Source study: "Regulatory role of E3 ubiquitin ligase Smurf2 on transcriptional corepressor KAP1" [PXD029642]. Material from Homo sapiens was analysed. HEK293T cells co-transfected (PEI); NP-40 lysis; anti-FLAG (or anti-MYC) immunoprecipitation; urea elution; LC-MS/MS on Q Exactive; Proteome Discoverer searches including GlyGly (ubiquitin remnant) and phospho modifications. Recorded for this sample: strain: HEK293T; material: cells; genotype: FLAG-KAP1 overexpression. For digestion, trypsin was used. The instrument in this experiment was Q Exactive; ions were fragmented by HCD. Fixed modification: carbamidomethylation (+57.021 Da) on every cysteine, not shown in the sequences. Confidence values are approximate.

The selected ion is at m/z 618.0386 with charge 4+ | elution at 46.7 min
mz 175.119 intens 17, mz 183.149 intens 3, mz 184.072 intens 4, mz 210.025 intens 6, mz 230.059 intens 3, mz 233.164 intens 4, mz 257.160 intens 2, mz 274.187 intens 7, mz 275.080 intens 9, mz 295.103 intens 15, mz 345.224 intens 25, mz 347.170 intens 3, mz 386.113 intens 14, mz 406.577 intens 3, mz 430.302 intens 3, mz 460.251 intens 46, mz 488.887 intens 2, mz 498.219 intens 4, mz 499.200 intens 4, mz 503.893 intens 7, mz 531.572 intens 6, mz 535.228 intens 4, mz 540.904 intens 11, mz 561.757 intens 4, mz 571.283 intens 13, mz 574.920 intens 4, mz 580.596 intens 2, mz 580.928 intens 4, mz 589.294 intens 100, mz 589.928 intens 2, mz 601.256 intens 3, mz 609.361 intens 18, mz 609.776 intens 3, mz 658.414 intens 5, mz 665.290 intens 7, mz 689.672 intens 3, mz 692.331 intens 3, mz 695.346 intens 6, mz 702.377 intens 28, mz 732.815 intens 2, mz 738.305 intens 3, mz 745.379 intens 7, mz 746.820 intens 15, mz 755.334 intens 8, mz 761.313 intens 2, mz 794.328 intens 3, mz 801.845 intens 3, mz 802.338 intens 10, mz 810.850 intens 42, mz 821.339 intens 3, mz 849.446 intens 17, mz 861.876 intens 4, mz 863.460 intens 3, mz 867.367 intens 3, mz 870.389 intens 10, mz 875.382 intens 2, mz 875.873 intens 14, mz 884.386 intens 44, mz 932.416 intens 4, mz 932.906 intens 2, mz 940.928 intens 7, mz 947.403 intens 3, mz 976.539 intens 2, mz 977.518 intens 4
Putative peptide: D(-18.01)CQLNAHKDHQYQFLEDAVR
ID confidence: probable, 85%
Chemical formula: C106H157N33O34S | Precursor mass error: -1.6 ppm | Cleavages seen: 13 of 19 | Source protein: Transcription intermediary factor 1-beta (TRIM28, Q13263) | Species: Homo sapiens | Precursor neutral mass: 2468.125 Da | Order taken from the database: D1-Q3, N5-H7, K8-H10
Ion assignments:
mz 175.119 intens 17 "y1", mz 183.149 intens 3 "?", mz 184.072 intens 4 "?", mz 210.025 intens 6 "?", mz 230.059 intens 3 "a2", mz 233.164 intens 4 "?", mz 257.160 intens 2 "y2-NH3", mz 274.187 intens 7 "y2", mz 275.080 intens 9 "?", mz 295.103 intens 15 "?", mz 345.224 intens 25 "y3", mz 347.170 intens 3 "?", mz 386.113 intens 14 "b3", mz 406.577 intens 3 "?", mz 430.302 intens 3 "?", mz 460.251 intens 46 "y4", mz 488.887 intens 2 "?", mz 498.219 intens 4 "b12+++", mz 499.200 intens 4 "b4", mz 503.893 intens 7 "?", mz 531.572 intens 6 "?", mz 535.228 intens 4 "?", mz 540.904 intens 11 "b13+++", mz 561.757 intens 4 "?", mz 571.283 intens 13 "y5-H2O", mz 574.920 intens 4 "?", mz 580.596 intens 2 "?", mz 580.928 intens 4 "?", mz 589.294 intens 100 "y5", mz 589.928 intens 2 "b14+++", mz 601.256 intens 3 "b10++", mz 609.361 intens 18 "?", mz 609.776 intens 3 "?", mz 658.414 intens 5 "?", mz 665.290 intens 7 "b11++", mz 689.672 intens 3 "?", mz 692.331 intens 3 "?", mz 695.346 intens 6 "y17+++", mz 702.377 intens 28 "y6", mz 732.815 intens 2 "?", mz 738.305 intens 3 "b12-NH3++", mz 745.379 intens 7 "?", mz 746.820 intens 15 "b12++", mz 755.334 intens 8 "?", mz 761.313 intens 2 "?", mz 794.328 intens 3 "?", mz 801.845 intens 3 "b13-H2O++", mz 802.338 intens 10 "b13-NH3++", mz 810.850 intens 42 "b13++", mz 821.339 intens 3 "b7", mz 849.446 intens 17 "y7", mz 861.876 intens 4 "?", mz 863.460 intens 3 "?", mz 867.367 intens 3 "?", mz 870.389 intens 10 "?", mz 875.382 intens 2 "b14-H2O++", mz 875.873 intens 14 "b14-NH3++", mz 884.386 intens 44 "b14++", mz 932.416 intens 4 "?", mz 932.906 intens 2 "?", mz 940.928 intens 7 "b15++", mz 947.403 intens 3 "?", mz 976.539 intens 2 "?", mz 977.518 intens 4 "?"